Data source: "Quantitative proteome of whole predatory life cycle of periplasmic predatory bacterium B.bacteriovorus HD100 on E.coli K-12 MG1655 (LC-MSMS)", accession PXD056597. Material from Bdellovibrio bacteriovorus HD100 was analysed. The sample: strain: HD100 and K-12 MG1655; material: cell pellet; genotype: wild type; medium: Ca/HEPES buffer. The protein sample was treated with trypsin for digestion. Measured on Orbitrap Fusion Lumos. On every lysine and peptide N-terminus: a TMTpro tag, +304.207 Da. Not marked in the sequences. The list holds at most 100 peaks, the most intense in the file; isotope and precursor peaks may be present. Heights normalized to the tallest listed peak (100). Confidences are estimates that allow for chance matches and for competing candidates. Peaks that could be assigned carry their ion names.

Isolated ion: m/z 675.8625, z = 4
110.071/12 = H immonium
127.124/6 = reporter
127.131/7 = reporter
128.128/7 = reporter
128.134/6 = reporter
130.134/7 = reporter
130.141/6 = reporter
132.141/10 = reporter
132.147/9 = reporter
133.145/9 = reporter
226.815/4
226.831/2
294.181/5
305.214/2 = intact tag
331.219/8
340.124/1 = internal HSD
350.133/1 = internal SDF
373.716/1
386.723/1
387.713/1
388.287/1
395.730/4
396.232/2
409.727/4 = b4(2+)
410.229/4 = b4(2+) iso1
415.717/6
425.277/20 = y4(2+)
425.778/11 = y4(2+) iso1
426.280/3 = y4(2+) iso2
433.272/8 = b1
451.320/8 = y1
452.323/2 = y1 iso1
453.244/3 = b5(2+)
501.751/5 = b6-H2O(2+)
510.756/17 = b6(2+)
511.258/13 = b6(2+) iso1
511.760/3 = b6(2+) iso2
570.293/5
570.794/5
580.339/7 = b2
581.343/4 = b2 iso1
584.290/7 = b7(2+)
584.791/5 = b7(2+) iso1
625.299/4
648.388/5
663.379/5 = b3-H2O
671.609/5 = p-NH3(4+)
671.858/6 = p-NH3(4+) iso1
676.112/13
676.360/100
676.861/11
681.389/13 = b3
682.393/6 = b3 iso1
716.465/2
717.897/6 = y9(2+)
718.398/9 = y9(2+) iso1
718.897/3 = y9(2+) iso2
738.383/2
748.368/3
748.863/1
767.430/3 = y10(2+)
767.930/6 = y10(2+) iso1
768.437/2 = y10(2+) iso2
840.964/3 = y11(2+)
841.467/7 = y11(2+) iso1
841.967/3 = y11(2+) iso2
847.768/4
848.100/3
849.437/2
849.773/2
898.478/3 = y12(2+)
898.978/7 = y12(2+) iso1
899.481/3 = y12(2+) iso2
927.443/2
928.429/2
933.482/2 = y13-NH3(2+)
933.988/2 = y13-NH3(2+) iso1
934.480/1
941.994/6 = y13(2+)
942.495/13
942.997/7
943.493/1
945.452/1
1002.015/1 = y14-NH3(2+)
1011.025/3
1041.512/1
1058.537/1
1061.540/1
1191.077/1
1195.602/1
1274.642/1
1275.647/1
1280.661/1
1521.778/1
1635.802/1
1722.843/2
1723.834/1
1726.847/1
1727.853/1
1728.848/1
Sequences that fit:
1) QFTHSDFVNNLEDLREK (confidence 99%)
Modifications: only the fixed ones
Chemical formula: C107[13C]14H188N28[15N]4O37
Error: +1.7 ppm
Intensity explained: 55%
Cleavages seen: 10 of 16
Protein match: Signal transduction protein (Bd1971, Q6MLN6)
Protein positions: 250-266
Taxon: Bdellovibrio bacteriovorus
Observed mass: 2699.421 Da
Order not shown by the fragments: N9-D13, L14-E16